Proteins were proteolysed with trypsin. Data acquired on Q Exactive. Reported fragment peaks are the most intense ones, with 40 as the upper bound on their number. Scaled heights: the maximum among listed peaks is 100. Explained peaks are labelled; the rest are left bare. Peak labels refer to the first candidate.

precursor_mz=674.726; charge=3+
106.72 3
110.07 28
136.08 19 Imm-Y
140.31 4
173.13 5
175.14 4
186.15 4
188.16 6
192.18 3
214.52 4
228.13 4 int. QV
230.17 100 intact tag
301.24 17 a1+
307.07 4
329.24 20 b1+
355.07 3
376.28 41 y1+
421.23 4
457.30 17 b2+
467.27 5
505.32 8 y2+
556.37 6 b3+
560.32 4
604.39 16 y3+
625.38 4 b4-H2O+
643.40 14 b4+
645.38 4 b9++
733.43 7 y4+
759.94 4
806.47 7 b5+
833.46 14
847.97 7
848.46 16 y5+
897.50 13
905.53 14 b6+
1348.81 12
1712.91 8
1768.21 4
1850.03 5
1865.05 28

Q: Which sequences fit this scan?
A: [+229.1629]-VQVSYVIRDEVEK[+229.1629] (prob. 99%)

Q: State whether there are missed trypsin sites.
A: 1, C-terminal to R8.

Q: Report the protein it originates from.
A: WD repeat-containing protein 48 (WDR48, Q8TAF3), residues 15 to 27.